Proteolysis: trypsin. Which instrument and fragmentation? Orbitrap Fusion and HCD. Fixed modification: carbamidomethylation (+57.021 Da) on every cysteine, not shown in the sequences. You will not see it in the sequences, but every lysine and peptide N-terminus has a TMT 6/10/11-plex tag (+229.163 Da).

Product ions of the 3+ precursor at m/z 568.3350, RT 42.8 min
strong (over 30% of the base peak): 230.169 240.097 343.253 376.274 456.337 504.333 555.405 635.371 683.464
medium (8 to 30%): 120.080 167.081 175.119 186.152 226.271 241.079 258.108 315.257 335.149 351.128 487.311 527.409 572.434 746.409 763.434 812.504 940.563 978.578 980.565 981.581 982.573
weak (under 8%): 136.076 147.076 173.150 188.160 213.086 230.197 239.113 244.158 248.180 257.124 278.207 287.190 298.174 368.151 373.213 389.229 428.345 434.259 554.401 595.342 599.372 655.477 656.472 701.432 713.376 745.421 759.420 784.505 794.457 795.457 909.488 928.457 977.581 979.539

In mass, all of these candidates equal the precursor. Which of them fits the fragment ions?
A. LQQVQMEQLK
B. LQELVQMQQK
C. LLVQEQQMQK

The peptide is LLVQEQQMQK (C).

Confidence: 99%
Peaks accounted for: 230.169 is tag ion | 240.097 is internal QE-H2O | 244.158 is y2-NH3²⁺ | 257.124 is internal QQ | 258.108 is internal QE | 315.257 is a1 | 343.253 is b1 | 376.274 is y1 | 428.345 is a2 | 456.337 is b2 | 487.311 is y2-NH3 | 504.333 is y2 | 527.409 is a3 | 555.405 is b3 | 635.371 is y3 | 683.464 is b4 | 745.421 is y4-H2O | 746.409 is y4-NH3 | 763.434 is y4 | 784.505 is a5 | 812.504 is b5 | 940.563 is b6